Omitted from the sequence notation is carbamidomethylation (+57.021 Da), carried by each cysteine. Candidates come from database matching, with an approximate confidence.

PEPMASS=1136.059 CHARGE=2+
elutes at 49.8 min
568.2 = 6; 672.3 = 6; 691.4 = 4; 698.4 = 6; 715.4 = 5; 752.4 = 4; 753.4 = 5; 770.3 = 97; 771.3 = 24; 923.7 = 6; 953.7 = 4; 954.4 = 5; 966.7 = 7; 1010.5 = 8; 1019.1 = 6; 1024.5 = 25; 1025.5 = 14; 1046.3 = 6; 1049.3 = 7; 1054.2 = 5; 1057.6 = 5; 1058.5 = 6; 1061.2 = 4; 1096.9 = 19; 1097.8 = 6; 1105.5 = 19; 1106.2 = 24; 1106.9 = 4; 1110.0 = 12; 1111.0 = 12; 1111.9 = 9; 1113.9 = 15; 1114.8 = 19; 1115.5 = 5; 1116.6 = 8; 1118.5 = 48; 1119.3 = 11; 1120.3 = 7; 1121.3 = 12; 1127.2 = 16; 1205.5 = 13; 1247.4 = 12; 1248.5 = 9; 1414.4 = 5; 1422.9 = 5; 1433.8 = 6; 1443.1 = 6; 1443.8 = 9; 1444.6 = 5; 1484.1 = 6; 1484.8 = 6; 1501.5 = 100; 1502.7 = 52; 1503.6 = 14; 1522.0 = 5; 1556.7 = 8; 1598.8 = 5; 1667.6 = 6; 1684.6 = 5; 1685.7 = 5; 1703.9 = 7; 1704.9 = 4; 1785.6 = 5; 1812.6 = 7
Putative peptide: FTYRSDSFENPVLQQHFR [very high, 99%]
PTMs: none
Bond coverage: 7 of 17
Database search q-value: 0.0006
Organism: Homo sapiens
Measured neutral mass: 2270.103 Da
Ions assigned: b4 = 568.2; y5-NH3 = 698.4; y5 = 715.4; b6-H2O = 752.4; b6-NH3 = 753.4; b6 = 770.3; b6 13C = 771.3; y8 = 1024.5; y8 13C = 1025.5; a9 = 1105.5; b9-H2O = 1115.5; b9-NH3 = 1116.6; parent-H2O²⁺ = 1127.2; b10 = 1247.4; b10 13C = 1248.5; b12 = 1443.8; y12-NH3 = 1484.8; y12 = 1501.5; y12 13C = 1502.7; b13 = 1556.7; y13-H2O = 1598.8; b14-NH3 = 1667.6; b14 = 1684.6; y14 = 1703.9; y14 13C = 1704.9; b15 = 1812.6

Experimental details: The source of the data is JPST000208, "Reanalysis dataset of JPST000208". The sample comes from Homo sapiens. Experimental condition: material: cultured cells; health: colorectal cancer; mixed cell lines: SW480 (non-metastatic) and SW620 (metastatic). Enzymatic digestion was performed using trypsin. MS used: LTQ Orbitrap Velos. MS2 resolution: low (0.5 m/z tolerance).